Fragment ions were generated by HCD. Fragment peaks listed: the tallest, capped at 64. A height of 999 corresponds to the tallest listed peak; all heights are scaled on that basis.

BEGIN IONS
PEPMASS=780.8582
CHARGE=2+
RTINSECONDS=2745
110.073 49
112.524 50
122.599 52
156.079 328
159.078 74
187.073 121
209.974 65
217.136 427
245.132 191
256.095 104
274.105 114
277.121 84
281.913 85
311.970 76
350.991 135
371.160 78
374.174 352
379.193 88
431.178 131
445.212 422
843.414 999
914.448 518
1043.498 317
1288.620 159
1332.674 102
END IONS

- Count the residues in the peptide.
  The peptide is 15 residues long.

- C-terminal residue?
  Histidine (H)

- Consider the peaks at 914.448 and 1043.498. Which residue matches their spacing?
  It works out to 129.050, which fits glutamate (E) (residue mass 129.043).

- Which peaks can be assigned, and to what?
  y8 (843.414), y9 (914.448), internal PF-CO (217.136), internal PFEA (445.212), internal PFE (374.174), y1 (156.079), y10 (1043.498), internal PF (245.132), y4 (431.178), b2 (187.073), b3 (274.105), b3-H2O (256.095), internal FE (277.121), b4 (371.160), a2 (159.078), imm H (110.073)

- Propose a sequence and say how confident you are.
  DASPFEAPTTLGSMH - 99%

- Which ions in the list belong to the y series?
  y1, y4, y8, y9 and y10.

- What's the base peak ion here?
  You are looking at y8 at m/z 843.414, which corresponds to the last 8 residues (PTTLGSMH), charge 1+.